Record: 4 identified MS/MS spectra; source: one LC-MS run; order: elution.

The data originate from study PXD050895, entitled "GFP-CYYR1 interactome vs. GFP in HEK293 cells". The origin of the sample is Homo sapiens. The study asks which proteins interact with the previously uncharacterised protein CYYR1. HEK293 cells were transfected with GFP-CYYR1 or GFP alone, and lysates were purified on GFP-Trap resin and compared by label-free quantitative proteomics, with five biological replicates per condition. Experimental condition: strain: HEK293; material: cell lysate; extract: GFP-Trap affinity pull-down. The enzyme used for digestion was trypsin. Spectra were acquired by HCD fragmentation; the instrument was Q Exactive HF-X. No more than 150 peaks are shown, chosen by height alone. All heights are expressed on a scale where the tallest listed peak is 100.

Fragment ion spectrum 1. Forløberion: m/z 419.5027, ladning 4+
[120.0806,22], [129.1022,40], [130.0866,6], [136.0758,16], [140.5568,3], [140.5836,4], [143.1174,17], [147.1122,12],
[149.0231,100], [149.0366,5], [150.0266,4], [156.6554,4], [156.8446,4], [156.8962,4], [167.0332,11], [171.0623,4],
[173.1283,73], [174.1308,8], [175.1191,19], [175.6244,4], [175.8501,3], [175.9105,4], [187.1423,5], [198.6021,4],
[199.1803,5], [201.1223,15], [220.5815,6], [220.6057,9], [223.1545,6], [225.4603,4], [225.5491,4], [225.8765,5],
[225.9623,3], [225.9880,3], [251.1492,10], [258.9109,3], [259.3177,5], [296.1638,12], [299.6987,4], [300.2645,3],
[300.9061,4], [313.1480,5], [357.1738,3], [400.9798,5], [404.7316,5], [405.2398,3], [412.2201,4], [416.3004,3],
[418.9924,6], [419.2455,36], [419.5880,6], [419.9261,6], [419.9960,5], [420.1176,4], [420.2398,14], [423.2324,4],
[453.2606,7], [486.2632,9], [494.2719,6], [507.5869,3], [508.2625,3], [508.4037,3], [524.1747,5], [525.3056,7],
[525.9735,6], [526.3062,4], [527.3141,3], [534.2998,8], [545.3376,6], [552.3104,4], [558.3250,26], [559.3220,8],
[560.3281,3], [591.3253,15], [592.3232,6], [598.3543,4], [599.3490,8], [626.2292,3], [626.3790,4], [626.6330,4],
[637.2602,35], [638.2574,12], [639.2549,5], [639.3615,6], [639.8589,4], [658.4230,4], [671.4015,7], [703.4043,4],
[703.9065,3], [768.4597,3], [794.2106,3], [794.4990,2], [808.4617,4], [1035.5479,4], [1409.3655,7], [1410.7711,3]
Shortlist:
1. VGIKDIAGIHLPTNVK | 0.99
Formula: C76H131N21O21 | Monoisotopic mass: 1673.9828 Da | Precursor error: -0.7 ppm | Share of listed intensity explained: 18% | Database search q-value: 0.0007 | Protein's organism: Homo sapiens
Explained peaks: [(129.10, "a2"), (558.33, "y5"), (147.11, "y1"), (599.35, "b12-17(2+)"), (671.40, "y6"), (525.31, "y10(2+)"), (525.97, "y15(3+)"), (639.36, "y12(2+)"), (494.27, "b10-17(2+)"), (130.09, "y1-17"), (404.73, "y7(2+)"), (703.40, "y13(2+)"), (639.86, "y12(2+) 13C"), (808.46, "y7"), (526.31, "y15(3+) 13C"), (626.38, "b6"), (703.91, "y13(2+) 13C")]

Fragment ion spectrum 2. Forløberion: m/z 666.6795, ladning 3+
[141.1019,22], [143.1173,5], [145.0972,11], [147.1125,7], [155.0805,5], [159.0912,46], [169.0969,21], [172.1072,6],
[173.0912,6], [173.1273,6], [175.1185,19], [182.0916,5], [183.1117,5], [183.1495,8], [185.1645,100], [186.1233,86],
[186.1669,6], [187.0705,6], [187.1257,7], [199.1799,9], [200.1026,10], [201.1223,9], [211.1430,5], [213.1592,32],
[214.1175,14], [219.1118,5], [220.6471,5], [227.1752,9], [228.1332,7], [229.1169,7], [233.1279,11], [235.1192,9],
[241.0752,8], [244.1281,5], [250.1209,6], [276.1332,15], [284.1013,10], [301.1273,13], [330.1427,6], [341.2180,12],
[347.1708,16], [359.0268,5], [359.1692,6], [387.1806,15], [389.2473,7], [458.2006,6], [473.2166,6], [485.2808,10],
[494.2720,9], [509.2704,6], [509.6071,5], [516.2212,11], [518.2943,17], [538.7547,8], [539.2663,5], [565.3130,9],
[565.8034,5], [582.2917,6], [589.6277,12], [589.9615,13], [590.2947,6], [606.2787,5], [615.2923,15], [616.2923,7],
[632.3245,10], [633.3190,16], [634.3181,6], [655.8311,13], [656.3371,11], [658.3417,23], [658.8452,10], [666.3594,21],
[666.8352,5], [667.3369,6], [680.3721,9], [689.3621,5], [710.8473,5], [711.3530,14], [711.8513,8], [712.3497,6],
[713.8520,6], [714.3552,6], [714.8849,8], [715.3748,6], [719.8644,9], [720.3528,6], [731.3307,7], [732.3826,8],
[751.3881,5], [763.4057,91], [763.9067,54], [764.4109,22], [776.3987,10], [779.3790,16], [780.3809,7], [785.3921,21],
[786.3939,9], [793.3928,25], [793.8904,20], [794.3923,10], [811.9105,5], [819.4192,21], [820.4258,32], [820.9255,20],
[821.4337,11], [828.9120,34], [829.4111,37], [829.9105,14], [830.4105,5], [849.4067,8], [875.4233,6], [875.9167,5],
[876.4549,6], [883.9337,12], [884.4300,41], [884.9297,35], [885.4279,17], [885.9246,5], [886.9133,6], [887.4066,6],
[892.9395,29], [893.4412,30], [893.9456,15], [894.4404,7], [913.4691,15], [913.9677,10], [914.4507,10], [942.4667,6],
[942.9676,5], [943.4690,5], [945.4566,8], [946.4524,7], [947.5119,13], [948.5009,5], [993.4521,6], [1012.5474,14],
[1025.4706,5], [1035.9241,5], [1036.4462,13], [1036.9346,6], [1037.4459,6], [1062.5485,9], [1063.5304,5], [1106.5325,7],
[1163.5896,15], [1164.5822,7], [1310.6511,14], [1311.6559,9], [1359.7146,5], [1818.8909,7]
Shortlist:
1. TAWNPLGEAAPPGELYRR | 0.90
Formula: C90H136N26O26 | Monoisotopic mass: 1997.0119 Da | Precursor error: +2.4 ppm | Share of listed intensity explained: 22% | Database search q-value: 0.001 | Protein's organism: Homo sapiens
Explained peaks: [(763.41, "y14(2+)"), (763.91, "y14(2+) 13C"), (159.09, "immonium W"), (820.43, "y15(2+)"), (658.34, "y12(2+)"), (764.41, "y14(2+) 13C2"), (820.93, "y15(2+) 13C"), (175.12, "y1"), (913.47, "y16(2+)"), (821.43, "y15(2+) 13C2"), (145.10, "a2"), (913.97, "y16(2+) 13C"), (658.85, "y12(2+) 13C"), (776.40, "y6-17"), (565.31, "y10(2+)"), (494.27, "y8(2+)"), (714.88, "y13(2+)"), (473.22, "b4"), (359.17, "b3"), (173.09, "b2"), (155.08, "b2-18"), (811.91, "y15-17(2+)")]

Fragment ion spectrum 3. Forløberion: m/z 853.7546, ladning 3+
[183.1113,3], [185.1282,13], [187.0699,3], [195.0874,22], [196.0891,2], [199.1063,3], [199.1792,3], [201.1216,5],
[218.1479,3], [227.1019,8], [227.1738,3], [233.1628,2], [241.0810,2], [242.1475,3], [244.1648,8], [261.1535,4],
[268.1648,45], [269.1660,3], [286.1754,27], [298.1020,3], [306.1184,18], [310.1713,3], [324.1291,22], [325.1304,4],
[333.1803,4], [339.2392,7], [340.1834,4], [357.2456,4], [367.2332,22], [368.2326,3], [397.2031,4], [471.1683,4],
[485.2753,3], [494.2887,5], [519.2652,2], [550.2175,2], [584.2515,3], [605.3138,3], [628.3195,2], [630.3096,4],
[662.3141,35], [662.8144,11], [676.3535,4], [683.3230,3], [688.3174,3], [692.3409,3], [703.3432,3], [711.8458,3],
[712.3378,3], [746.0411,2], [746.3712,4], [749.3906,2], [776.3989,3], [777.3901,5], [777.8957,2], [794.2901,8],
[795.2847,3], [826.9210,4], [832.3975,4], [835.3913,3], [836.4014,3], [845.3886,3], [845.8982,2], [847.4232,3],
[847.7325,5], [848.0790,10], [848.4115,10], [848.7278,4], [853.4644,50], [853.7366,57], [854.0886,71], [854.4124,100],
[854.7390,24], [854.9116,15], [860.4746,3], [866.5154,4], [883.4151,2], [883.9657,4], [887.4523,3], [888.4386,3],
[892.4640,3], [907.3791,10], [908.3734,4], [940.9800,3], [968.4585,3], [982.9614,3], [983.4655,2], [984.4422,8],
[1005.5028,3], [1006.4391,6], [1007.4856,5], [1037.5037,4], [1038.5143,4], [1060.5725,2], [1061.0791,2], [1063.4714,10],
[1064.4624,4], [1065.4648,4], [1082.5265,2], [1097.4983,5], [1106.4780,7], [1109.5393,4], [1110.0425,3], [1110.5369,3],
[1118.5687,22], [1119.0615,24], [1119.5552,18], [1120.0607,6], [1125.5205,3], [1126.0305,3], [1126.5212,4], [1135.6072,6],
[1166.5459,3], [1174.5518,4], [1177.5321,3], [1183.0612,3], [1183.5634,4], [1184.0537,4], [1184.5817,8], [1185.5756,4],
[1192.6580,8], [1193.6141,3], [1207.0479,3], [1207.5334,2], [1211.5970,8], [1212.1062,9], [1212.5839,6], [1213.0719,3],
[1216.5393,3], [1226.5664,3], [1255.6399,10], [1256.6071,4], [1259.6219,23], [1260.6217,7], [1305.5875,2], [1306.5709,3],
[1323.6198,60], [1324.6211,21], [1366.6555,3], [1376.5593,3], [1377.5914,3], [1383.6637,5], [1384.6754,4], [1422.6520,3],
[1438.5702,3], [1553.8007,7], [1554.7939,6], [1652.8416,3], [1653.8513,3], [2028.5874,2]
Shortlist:
1. HGEPEEDIVGLQAFQERLNSYK | 0.99
Formula: C112H171N31O38 | Monoisotopic mass: 2558.2401 Da | Precursor error: +0.7 ppm | Share of listed intensity explained: 29% | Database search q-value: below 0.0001 | Protein's organism: Homo sapiens
Explained peaks: [(1119.06, "y19(2+) 13C"), (1118.57, "y19(2+)"), (324.13, "b3"), (195.09, "b2"), (1119.56, "y19(2+) 13C2"), (306.12, "b3-18"), (848.41, "prec-17(3+) 13C"), (907.38, "b8"), (848.08, "prec-17(3+)"), (1063.47, "b10"), (1255.64, "y10"), (1212.11, "y21(2+) 13C"), (1184.58, "y9"), (1211.60, "y21(2+)"), (794.29, "b7"), (1553.80, "y13"), (1554.79, "y13 13C"), (1120.06, "y19(2+) 13C3"), (1006.44, "b9"), (777.39, "y13(2+)"), (847.73, "prec-18(3+)"), (1185.58, "y9 13C"), (471.17, "int(PEED)"), (1183.56, "y20(2+) 13C"), (397.20, "y3"), (746.37, "y19(3+) 13C"), (826.92, "y14(2+)"), (1174.55, "y20-17(2+)"), (325.13, "b3 13C"), (1109.54, "y19-18(2+)"), (1126.03, "b20(2+) 13C"), (1183.06, "y20(2+)"), (1110.54, "y19-18(2+) 13C2"), (892.46, "y7-17"), (584.25, "int(PEEDI)"), (310.17, "y2"), (1005.50, "y17(2+)"), (968.46, "b17(2+)"), (1366.66, "y11-17"), (1207.05, "b21(2+)"), (1125.52, "b20(2+)"), (199.11, "y3(2+)"), (1110.04, "y19-18(2+) 13C"), (688.32, "b13(2+)"), (940.98, "y16(2+)"), (1653.85, "y14 13C"), (692.34, "y11(2+)"), (683.32, "int(PEEDIV)"), (1652.84, "y14"), (519.27, "y8(2+)"), (628.32, "y10(2+)"), (196.09, "b2 13C"), (550.22, "b5"), (746.04, "y19(3+)"), (777.90, "y13(2+) 13C")]
Another precursor seems to contribute: ALTVPELTQQM(+15.99)FDAK, charge 2, m/z 854.44; its peaks: b2 185.13, y2 218.15, b3 286.18, y8 984.44, y10 1226.57, y11 1323.62

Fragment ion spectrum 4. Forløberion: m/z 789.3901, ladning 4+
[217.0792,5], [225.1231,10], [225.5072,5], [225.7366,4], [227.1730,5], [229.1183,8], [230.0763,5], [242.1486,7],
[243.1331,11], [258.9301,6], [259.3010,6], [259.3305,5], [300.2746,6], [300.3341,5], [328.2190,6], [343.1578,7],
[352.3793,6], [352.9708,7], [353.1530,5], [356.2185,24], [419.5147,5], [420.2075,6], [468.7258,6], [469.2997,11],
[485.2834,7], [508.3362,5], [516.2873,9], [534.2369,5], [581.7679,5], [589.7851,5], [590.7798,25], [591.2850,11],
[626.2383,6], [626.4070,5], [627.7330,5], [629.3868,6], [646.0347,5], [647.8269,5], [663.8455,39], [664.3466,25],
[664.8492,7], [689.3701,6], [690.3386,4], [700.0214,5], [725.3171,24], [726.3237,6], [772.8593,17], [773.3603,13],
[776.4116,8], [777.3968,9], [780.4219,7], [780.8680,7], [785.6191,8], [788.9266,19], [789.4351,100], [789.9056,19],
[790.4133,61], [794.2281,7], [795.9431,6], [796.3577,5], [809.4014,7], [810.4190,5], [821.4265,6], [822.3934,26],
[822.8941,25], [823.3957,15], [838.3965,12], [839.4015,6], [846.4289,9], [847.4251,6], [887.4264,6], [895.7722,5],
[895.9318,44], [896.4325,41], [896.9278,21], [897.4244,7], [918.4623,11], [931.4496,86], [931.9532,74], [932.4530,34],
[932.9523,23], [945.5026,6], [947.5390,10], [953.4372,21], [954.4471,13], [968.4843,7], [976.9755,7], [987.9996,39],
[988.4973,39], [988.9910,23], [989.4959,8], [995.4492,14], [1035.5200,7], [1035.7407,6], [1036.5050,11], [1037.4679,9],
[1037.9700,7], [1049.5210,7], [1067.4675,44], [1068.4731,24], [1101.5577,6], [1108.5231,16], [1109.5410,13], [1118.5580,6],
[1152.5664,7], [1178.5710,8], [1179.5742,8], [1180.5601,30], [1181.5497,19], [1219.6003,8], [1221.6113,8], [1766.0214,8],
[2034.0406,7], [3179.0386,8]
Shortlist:
1. (-17.03)-QNRDEVLDNLLAFVCDIRPEIHENYR | 0.90
Formula: C137H212N40O44S | Monoisotopic mass: 3153.5302 Da | Precursor error: +0.4 ppm | Share of listed intensity explained: 57% | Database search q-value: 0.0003 | Protein's organism: Homo sapiens
Explained peaks: [(931.45, "y15(2+)"), (931.95, "y15(2+) 13C"), (1067.47, "b9"), (895.93, "y14(2+)"), (896.43, "y14(2+) 13C"), (663.85, "y10(2+)"), (988.00, "y16(2+)"), (988.50, "y16(2+) 13C"), (932.45, "y15(2+) 13C2"), (1180.56, "b10"), (822.39, "y13(2+)"), (664.35, "y10(2+) 13C"), (590.78, "b10(2+)"), (822.89, "y13(2+) 13C"), (1068.47, "b9 13C"), (725.32, "b6"), (932.95, "y15(2+) 13C3"), (988.99, "y16(2+) 13C2"), (953.44, "b8"), (896.93, "y14(2+) 13C2"), (772.86, "y12(2+)"), (823.40, "y13(2+) 13C2"), (773.36, "y12(2+) 13C"), (954.45, "b8 13C"), (838.40, "b7"), (591.29, "b10(2+) 13C"), (243.13, "int(EI)"), (225.12, "int(EI-18)"), (229.12, "int(EV)"), (989.50, "y16(2+) 13C3"), (664.85, "y10(2+) 13C2"), (1049.52, "b18(2+)"), (897.42, "y14(2+) 13C3"), (1035.52, "y17-18(2+)"), (343.16, "int(LDN)"), (626.24, "b5"), (726.32, "b6 13C"), (1101.56, "y18(2+)"), (839.40, "b7 13C"), (887.43, "y14-17(2+)"), (227.17, "int(LL)"), (534.24, "b9(2+)"), (700.02, "b18(3+)"), (581.77, "b10-18(2+)"), (230.08, "int(DN)")]